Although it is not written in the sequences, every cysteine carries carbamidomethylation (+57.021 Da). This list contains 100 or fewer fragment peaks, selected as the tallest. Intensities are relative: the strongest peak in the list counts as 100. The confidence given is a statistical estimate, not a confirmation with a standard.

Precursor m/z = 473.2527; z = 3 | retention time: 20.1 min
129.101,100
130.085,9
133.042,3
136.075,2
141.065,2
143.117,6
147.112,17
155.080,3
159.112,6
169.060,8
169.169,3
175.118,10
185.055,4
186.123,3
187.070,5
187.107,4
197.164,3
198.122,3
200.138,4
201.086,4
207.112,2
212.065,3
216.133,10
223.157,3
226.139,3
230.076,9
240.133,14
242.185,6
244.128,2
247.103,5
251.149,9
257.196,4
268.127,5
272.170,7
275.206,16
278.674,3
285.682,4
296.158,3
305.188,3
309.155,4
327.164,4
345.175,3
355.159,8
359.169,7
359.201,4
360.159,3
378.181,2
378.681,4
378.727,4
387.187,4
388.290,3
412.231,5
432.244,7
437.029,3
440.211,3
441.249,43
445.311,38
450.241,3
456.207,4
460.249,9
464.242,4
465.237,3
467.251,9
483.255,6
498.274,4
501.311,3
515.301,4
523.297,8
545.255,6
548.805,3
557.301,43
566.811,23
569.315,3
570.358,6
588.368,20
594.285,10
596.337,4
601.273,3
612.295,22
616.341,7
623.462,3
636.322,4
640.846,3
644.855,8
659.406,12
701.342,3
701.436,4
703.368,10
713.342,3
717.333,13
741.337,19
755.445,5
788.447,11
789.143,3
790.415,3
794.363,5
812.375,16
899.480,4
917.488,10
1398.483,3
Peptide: EGVSKEEAE[+14.0157]GLKK
Match confidence: 0.90
Mods: methylation on E9; Chemical formula: C60H104N16O23; Calculated mass: 1416.7460 Da; Error: -6.9 ppm; Bond coverage: 12 of 12; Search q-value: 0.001; From protein: Large ribosomal subunit protein bL12 (rplL, A5FIJ2); Residues: 99-111; Protein's organism: Flavobacterium johnsoniae; Observed mass: 1416.736 Da; Order not fixed by the main ion series: none
Fragment assignments:
147.112,y1
275.206,y2
388.290,y3
445.311,y4
223.157,y4(2+)
588.368,y5
659.406,y6
788.447,y7
917.488,y8
523.297,y9(2+)
566.811,y10(2+)
616.341,y11(2+)
644.855,y12(2+)
187.070,b2
636.322,b12(2+)
129.101,y1-H2O
130.085,y1-NH3
257.196,y2-H2O
570.358,y5-H2O
285.682,y5-H2O(2+)
899.480,y8-H2O
450.241,y8-H2O(2+)
169.060,b2-H2O
268.127,b3-H2O
355.159,b4-H2O
483.255,b5-H2O
612.295,b6-H2O
741.337,b7-H2O
812.375,b8-H2O
467.251,precursor-H2O(3+)
244.128,int. GVS
327.164,int. SKE-H2O
345.175,int. SKE
387.187,int. KEE

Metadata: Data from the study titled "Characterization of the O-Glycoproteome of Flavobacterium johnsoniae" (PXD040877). organism=Flavobacterium johnsoniae UW101. Experimental condition: strain: UW101; material: soluble fraction; extract: SDS-PAGE gel bands, trypsin digest. The digestion used trypsin. For these measurements the instrument was Orbitrap Fusion Lumos.